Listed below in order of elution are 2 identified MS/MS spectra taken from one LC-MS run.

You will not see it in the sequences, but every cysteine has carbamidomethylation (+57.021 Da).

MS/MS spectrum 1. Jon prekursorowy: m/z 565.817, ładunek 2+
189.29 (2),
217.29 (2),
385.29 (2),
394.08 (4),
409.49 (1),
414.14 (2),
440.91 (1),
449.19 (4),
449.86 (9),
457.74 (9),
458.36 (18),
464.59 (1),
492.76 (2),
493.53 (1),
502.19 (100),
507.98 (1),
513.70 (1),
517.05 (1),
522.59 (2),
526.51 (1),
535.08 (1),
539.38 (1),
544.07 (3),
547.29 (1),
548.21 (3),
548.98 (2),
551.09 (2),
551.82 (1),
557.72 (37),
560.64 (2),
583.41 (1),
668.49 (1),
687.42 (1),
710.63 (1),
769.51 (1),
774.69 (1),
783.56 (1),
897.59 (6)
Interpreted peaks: y5 (548.21), y8(2+) (457.74), b9(2+) (492.76), y8-NH3 (897.59), p-NH3(2+) (557.72)
Likeliest peptide: SEPIRSRTGK
ID confidence: very likely, 95%
Competing matches: -
Chemical formula: C46H83N17O16
Intensity explained: 25%
From protein: Microtubule-associated protein (MAP2, A0A6J0SJ26)
Observed mass: 1129.619 Da

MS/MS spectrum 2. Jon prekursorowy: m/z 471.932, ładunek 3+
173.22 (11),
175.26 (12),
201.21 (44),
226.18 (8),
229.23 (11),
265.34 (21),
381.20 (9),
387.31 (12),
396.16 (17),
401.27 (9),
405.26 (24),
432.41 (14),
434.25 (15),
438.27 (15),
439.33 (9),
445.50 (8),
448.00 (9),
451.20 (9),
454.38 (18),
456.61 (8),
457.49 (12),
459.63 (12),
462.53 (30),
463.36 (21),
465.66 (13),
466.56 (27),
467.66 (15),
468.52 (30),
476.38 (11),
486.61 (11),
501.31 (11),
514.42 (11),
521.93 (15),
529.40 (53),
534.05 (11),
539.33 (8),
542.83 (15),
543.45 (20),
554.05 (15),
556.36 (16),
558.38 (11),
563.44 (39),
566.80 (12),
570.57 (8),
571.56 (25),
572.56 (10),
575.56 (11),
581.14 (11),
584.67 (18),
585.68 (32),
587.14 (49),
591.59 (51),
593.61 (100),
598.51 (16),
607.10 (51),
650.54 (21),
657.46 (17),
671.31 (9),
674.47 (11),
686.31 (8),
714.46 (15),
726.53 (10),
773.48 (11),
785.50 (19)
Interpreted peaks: y1 (175.26), y4 (432.41), y5 (529.40), y6 (657.46), y7 (714.46), y8 (785.50), y9(2+) (457.49), y10(2+) (514.42), y11(2+) (542.83), y12(2+) (593.61), b2 (229.23), b4 (387.31), b5 (501.31), a2 (201.21)
Likeliest peptide: DLTGNKAGKPSAVR
ID confidence: near certain, 99%
Competing matches: -
Chemical formula: C59H104N20O20
Intensity explained: 29%
From protein: WAS/WASL-interacting protein family member 3 isoform X1 (WIPF3, A0A6J0SM27)
Observed mass: 1412.774 Da

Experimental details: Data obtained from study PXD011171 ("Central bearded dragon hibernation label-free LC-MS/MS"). The sample is from Pogona vitticeps. The study profiles transcriptome and proteome changes across the hibernation season in a reptile, the central bearded dragon. Brain, heart and skeletal muscle were taken from three male animals per time point; proteomics compared late hibernation with 2 months post-arousal using label-free quantification. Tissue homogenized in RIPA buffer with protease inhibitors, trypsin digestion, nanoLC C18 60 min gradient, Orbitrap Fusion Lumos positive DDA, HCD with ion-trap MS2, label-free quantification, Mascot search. Proteolysis: trypsin. Instrument of acquisition: Orbitrap Fusion Lumos. Low-resolution MS/MS; allow 0.5 m/z on fragment masses.